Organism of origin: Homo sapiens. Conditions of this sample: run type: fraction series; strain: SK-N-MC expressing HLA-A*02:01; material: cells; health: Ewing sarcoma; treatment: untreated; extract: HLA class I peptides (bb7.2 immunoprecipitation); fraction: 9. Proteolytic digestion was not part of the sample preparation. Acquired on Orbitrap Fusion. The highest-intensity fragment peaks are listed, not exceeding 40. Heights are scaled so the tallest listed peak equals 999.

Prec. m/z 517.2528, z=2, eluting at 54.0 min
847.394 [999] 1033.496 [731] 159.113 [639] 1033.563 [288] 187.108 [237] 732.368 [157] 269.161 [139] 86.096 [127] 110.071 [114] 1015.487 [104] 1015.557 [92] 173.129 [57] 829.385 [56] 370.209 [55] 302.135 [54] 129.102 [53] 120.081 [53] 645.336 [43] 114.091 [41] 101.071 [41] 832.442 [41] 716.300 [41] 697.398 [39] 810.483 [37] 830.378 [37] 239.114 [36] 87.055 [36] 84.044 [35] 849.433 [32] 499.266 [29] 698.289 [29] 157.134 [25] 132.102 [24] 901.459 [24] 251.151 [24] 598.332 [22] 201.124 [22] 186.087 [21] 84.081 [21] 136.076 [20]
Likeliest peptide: SVDSQFTHL (very strong, 99%)
Modifications: none | Chemical formula: C45H68N12O16 | Monoisotopic mass: 1032.4876 Da | Precursor error: +3.3 ppm | Bond coverage: 6 of 8 | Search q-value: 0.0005
Labelled peaks:
847.39 → y7
1033.50 → parent
159.11 → a2
187.11 → b2
732.37 → y6
269.16 → y2
86.10 → L/I immonium
110.07 → H immonium
829.39 → y7-H2O
370.21 → y3
302.14 → b3
120.08 → F immonium
645.34 → y5
114.09 → y1-H2O
101.07 → Q immonium
239.11 → internal-TH
84.04 → Q-NH3 immonium
499.27 → y4-H2O
132.10 → y1
251.15 → y2-H2O